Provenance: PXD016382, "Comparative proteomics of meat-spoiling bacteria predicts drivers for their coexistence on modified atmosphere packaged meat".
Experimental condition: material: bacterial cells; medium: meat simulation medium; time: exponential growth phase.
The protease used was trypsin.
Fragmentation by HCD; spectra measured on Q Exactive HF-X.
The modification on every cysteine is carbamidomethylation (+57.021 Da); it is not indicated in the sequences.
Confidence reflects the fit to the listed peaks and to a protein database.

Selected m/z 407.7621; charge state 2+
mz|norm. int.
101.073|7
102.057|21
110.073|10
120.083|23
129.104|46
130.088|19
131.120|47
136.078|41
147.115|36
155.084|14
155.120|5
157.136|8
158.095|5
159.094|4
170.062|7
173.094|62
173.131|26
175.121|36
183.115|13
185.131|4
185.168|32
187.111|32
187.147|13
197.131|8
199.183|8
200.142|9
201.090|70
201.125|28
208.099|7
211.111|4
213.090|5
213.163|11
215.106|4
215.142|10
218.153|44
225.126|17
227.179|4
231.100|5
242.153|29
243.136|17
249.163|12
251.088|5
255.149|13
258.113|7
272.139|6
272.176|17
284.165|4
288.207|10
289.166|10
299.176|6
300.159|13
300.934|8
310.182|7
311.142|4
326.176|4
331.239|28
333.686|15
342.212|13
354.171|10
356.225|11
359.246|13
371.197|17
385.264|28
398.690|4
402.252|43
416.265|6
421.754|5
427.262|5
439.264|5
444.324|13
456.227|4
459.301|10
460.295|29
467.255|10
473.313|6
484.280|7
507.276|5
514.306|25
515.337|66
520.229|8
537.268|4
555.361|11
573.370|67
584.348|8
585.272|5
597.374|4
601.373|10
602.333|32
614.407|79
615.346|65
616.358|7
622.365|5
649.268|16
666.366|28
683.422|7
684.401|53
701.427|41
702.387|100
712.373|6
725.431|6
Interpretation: LQEIIAK (0.50) / IQEIIAK (0.50)
Observed mass: 813.510 Da
Explained peaks, taking the likeliest candidate: 573.370 -> y5+ | 684.401 -> y6-NH3+ | 129.104 -> y1-H2O+ | 218.153 -> y2+ | 701.427 -> y6+ | 147.115 -> y1+ | 242.153 -> b2+ | 201.125 -> y2-NH3+ | 331.239 -> y3+ | 102.057 -> imm(E) | 130.088 -> y1-NH3+ | 225.126 -> b2-NH3+ | 371.197 -> b3+ | 342.212 -> y6-H2O++ | 444.324 -> y4+ | 356.225 -> int(EII) | 555.361 -> y5-H2O+ | 467.255 -> b4-NH3+ | 354.171 -> b3-NH3+ | 200.142 -> y2-H2O+ | 101.073 -> imm(Q) | 683.422 -> y6-H2O+ | 484.280 -> b4+ | 427.262 -> int(EIIA) | 597.374 -> b5+